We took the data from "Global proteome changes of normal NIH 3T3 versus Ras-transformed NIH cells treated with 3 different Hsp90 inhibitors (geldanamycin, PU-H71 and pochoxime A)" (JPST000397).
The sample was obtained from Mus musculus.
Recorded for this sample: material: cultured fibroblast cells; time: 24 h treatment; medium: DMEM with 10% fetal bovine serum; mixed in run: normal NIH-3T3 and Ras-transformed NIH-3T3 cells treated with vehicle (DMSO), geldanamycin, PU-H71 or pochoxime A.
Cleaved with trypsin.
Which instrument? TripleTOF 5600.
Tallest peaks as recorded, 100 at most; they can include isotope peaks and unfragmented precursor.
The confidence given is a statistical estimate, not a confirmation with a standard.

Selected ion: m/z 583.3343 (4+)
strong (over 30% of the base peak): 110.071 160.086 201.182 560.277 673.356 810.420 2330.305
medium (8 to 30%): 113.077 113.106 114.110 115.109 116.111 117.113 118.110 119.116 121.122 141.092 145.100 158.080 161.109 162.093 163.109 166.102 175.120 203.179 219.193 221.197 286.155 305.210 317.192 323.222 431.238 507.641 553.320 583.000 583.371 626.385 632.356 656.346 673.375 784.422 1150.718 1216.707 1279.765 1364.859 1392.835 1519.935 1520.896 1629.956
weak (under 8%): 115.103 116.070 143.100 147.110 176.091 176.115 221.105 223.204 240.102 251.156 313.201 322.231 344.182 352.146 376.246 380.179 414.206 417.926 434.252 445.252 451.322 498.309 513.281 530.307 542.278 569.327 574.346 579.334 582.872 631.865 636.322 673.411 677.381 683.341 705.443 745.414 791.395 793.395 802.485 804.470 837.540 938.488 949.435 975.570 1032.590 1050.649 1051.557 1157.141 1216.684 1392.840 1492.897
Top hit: (+304.21)-RK(+304.21)QEELQHLEQQR (99%)
Modified residues: an iTRAQ 8-plex tag on the N-terminus and an iTRAQ 8-plex tag on K2
Calculated mass: 2329.3076 Da
Intensity explained: 47%
Cleavages seen: 8 of 12
Protein's organism: Mus musculus
Order taken from the database: R1-E4
Peak annotations: 175.120 = y1 +R; 431.238 = y3 +QQ; 560.277 = y4 +E; 673.356 = y5 +L; 810.420 = y6 +H; 938.488 = y7 +Q; 1051.557 = y8 +L; 1150.718 = b4; 1279.765 = b5 +E; 1392.840 = b6 +L; 1520.896 = b7 +Q; 507.641 = b7 3+; 553.320 = b8 3+ +H; 286.155 = y2-NH3; 414.206 = y3-NH3; 542.278 = y4-H2O; 656.346 = y5-NH3; 793.395 = y6-NH3; 631.865 = b5-NH3 2+; 1492.897 = a7; 2330.305 = precursor; 110.071 = imm H; 305.210 = cleaved tag; 113.106 = reporter; 114.110 = reporter; 115.103 = reporter; 115.109 = reporter; 116.111 = reporter; 117.113 = reporter; 118.110 = reporter; 119.116 = reporter; 121.122 = reporter